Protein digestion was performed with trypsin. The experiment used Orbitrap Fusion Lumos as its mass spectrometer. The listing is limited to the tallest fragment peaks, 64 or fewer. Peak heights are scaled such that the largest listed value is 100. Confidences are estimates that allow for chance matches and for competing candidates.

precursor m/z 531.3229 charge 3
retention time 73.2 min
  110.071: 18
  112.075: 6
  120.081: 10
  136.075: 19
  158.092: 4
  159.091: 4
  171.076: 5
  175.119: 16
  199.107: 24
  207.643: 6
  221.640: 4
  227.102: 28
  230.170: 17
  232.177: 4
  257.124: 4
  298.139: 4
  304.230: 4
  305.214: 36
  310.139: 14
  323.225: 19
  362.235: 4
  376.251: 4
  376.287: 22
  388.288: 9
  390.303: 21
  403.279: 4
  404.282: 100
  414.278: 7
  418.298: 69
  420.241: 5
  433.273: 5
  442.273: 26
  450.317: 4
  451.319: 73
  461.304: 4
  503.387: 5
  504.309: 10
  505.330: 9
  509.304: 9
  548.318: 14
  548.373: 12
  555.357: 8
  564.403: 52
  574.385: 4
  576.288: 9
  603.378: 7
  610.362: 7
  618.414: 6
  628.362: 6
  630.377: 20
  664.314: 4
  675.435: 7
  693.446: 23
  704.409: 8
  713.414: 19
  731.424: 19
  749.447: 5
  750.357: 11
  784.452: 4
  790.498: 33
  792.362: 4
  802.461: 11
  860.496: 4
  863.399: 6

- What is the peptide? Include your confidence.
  {"[TMTpro]-VPETAPELK[TMTpro]": "99%"}

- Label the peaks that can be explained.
  internal PE-CO = 199.11 | internal PE = 227.10 | internal APE = 298.14 | intact tag = 305.21 | a1 = 376.29 | b1 = 404.28 | y1 = 451.32 | y2 = 564.40 | b3 = 630.38 | y3-H2O = 675.44 | y3 = 693.45 | b4-H2O = 713.41 | b4 = 731.42 | b5-H2O = 784.45 | y4 = 790.50 | b5 = 802.46
Apparently also in the isolation window: [TMTpro]-LSIIATDHTYR, charge 3, m/z 531.97; its peaks: y1 = 175.12 | b2 = 505.33 | y4 = 576.29 | b3 = 618.41 | y6 = 792.36 | y7 = 863.40